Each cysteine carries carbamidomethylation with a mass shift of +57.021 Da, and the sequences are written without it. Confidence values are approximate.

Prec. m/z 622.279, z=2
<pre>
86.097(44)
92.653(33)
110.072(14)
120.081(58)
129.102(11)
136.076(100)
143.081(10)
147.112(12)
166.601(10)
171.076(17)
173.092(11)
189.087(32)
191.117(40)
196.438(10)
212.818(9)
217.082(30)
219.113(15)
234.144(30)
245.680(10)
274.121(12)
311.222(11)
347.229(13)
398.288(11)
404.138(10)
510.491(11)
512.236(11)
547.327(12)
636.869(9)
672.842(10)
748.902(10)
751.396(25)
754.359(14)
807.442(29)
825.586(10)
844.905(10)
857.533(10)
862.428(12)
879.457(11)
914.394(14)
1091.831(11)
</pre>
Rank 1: SELCLEDYSK
Probability: 0.99
Mods: only the fixed ones
Calculated monoisotopic mass: 1242.5438 Da
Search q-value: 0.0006
Source protein: Myosin-9 (MYH9, A0A671YDP7)
Organism: Sparus aurata
Measured neutral mass: 1242.543 Da
Order taken from the database: S1-E2, L5-E6, D7-Y8
Ion assignments: y1 (147.112), y2 (234.144), y4 (512.236), y6 (754.359), y7 (914.394), b2 (217.082), y1-H2O (129.102), a2 (189.087), Imm-L/I (86.097), Imm-Y (136.076)

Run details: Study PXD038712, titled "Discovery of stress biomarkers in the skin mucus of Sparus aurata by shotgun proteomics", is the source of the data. organism=Sparus aurata. The sample: material: skin mucus; treatment: hypoxia. Cleaved with trypsin. Data were collected on Q Exactive.